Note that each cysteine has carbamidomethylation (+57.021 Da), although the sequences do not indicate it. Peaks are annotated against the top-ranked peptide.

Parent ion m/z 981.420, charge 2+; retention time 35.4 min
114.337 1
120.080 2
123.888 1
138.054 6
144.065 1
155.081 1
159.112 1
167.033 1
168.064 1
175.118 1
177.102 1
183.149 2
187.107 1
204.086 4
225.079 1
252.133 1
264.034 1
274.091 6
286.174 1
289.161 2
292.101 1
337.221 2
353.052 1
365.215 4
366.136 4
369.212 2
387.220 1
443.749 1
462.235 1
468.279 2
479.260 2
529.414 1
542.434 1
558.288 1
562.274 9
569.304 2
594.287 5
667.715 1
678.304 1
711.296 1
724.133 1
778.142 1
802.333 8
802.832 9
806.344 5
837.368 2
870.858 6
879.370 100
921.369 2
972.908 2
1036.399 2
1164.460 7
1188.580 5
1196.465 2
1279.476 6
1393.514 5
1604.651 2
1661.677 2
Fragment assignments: imm(F) (120.080) | internal-PG (155.081) | y1 (175.118) | a2 (177.102) | internal-PGP (252.133) | y2 (289.161) | internal-PGPL (365.215) | internal-PGPLN (479.260) | y4 (562.274) | b6 (569.304) | internal-PGPLND (594.287) | y13 2+ (802.333) | y13 2+ 13C (802.832) | y6 (806.344) | y15-NH3 2+ (870.858) | y15 2+ (879.370) | y7 (921.369) | parent-NH3 2+ (972.908) | y8 (1036.399) | y9 (1164.460) | y10 (1279.476) | y11 (1393.514)
Putative IDs:
1. GFPGPLNDQDN[Deamidated]EDCINR: 0.99
PTMs: deamidation on N11
Calculated monoisotopic mass: 1960.8221 Da
Backbone bonds with an ion: 11 of 16
Species: Homo sapiens
Order not fixed by the main ion series: G1-F2, P3-G4, P5-L6, E12-D13, C14-I15

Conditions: Source species: Homo sapiens. The sample: material: urine. Ion dissociation was performed by HCD.